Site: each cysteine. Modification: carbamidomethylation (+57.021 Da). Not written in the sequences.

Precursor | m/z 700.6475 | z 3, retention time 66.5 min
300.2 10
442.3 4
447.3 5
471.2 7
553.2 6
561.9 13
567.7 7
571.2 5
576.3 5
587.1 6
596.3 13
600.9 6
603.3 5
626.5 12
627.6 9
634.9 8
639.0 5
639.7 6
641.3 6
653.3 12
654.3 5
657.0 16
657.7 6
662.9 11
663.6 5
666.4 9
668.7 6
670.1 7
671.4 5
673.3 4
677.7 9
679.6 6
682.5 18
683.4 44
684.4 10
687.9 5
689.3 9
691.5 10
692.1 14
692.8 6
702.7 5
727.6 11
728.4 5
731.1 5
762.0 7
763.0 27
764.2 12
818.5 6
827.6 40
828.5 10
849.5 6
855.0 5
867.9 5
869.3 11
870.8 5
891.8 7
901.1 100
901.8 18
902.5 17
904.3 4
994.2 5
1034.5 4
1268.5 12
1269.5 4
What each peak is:
- b2, 300.2
- b3, 447.3
- b9^2+, 561.9
- y9^2+, 567.7
- b4, 576.3
- y10^2+, 596.3
- b10^2+, 626.5
- y5, 653.3
- y5 M+1, 654.3
- y12^2+, 727.6
- y13^2+, 763.0
- y14^2+, 827.6
- y7, 849.5
- y15^2+, 901.1
Peptide call: LWM(ox)EAM(ox)DGREPVYNSNR
ID confidence: 0.99
Next best: n/a
Elemental formula: C88H134N26O30S2; Backbone bonds with an ion: 9 of 16; Measured neutral mass: 2098.921 Da; Order taken from the database: L1-W2, M6-D7, P11-V12, Y13-R17

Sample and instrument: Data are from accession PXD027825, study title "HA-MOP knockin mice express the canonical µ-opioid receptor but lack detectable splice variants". Organism of origin: Mus musculus. The sample: material: brain HA immunoprecipitate, HA-MOP gel band; genotype: HA-MOP knock-in (HA-tagged Oprm1); treatment: fentanyl; dose: 300 µg/kg i.p; time: 15 min; extract: anti-HA immunoprecipitation, in-gel tryptic digest. Enzyme: trypsin. Mass spectrometer LTQ Orbitrap Velos, fragmentation CID. MS2 resolution: low (0.5 m/z tolerance).